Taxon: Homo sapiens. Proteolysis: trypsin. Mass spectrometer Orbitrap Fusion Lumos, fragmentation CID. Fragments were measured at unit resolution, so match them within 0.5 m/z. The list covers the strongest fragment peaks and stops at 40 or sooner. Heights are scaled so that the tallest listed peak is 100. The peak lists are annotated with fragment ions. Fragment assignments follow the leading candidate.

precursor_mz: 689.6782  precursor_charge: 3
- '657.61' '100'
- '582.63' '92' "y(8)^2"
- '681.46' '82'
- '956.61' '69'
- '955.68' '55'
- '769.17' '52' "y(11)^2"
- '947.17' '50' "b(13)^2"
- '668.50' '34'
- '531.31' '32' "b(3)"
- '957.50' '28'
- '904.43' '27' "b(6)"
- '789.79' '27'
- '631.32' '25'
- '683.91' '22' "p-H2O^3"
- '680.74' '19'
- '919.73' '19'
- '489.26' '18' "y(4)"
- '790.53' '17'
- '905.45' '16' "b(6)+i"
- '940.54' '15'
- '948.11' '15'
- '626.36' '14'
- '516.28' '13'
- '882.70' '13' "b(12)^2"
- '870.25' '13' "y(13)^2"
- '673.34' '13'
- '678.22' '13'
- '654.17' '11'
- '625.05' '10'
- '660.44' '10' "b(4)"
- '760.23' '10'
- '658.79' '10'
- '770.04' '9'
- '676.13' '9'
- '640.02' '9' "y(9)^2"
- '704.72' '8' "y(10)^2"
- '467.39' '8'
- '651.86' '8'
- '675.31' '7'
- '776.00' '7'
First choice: [TMT6plex]-VSDEEDK[TMT6plex]TSEGQER - almost certain, 99%
Calculated mass: 2066.0170 Da | Error: -2.0 ppm | From protein: Centromere protein C (CENPC, Q03188) | Measured neutral mass: 2066.013 Da